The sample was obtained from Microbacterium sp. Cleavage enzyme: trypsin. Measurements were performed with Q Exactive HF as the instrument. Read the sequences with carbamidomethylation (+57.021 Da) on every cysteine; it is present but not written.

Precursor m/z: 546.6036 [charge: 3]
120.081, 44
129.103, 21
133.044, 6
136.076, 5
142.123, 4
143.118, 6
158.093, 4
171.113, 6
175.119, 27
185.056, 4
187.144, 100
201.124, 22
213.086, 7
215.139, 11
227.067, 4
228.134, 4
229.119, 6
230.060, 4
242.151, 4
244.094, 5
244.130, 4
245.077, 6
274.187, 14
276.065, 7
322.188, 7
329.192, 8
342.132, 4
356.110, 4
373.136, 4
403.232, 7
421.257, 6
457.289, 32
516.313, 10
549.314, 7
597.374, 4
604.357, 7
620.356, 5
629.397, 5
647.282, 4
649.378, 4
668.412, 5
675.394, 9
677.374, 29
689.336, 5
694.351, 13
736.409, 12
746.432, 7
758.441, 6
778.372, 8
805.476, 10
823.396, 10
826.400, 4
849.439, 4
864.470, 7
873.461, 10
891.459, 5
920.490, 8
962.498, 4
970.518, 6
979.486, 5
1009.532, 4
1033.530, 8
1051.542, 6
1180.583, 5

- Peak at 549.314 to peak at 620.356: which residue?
  Gap 71.042: alanine (A), residue mass 71.037.

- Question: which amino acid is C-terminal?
  It is arginine (R).

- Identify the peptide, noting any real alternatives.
  TLQDEMDKGAQVFR - 0.99

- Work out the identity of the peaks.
  187.144 (a2) | 120.081 (F immonium) | 677.374 (y6) | 175.119 (y1) | 215.139 (b2) | 805.476 (y7) | 920.490 (y8) | 1033.530 (y9-H2O) | 322.188 (y2) | 549.314 (y4) | 245.077 (internal DE) | 1051.542 (y9) | 421.257 (y3) | 620.356 (y5) | 244.094 (internal QD) | 1180.583 (y10) | 227.067 (internal DE-H2O) | 373.136 (internal QDE) | 244.130 (internal DK) | 228.134 (internal QV) | 242.151 (internal LQ) | 158.093 (y1-NH3)